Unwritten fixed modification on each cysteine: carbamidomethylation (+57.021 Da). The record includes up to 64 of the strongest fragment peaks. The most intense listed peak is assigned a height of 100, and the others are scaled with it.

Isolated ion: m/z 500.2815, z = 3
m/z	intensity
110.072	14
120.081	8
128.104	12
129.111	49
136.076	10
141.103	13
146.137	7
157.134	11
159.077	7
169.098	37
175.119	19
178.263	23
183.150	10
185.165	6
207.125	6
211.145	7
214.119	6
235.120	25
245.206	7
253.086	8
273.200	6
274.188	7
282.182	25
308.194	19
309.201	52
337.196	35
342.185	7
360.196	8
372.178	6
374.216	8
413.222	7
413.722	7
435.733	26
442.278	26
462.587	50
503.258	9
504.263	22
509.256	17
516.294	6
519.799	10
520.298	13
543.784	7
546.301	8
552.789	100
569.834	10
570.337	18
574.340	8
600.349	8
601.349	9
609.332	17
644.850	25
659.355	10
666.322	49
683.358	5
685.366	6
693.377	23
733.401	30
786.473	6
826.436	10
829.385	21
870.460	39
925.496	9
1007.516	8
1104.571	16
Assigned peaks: H immonium at 110.072; Y immonium at 136.076; internal PA-CO at 141.103; internal PA at 169.098; y1+ at 175.119; a2+ at 183.150; internal PH-CO at 207.125; b2+ at 211.145; internal PH at 235.120; y2+ at 274.188; b3+ at 282.182; internal PHH at 372.178; y7++ at 435.733; y4+ at 442.278; y12+++ at 462.587; y8++ at 504.263; internal PAIPH at 516.294; y9++ at 552.789; y5+ at 570.337; y10++ at 609.332; y11++ at 644.850; y12++ at 693.377; y6+ at 733.401; y7+ at 870.460; y8+ at 1007.516; y9+ at 1104.571
What it could be:
* LPAIPHHYQPAVR	uncertain
* IPAIPHHYQPAVR	outside chance
Leucine and isoleucine cannot be told apart here.
Observed mass: 1497.823 Da

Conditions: The sample derives from Rhizobium etli CFN 42. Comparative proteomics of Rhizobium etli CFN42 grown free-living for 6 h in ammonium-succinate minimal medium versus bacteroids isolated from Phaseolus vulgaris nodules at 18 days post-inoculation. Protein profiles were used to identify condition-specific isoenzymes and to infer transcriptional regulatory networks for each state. Sample conditions: strain: CFN42; material: free-living cells; setting: free-living culture; time: 6 h growth; medium: minimal medium with ammonium chloride and succinate. Digested with trypsin. Spectra from LTQ, fragmentation method HCD.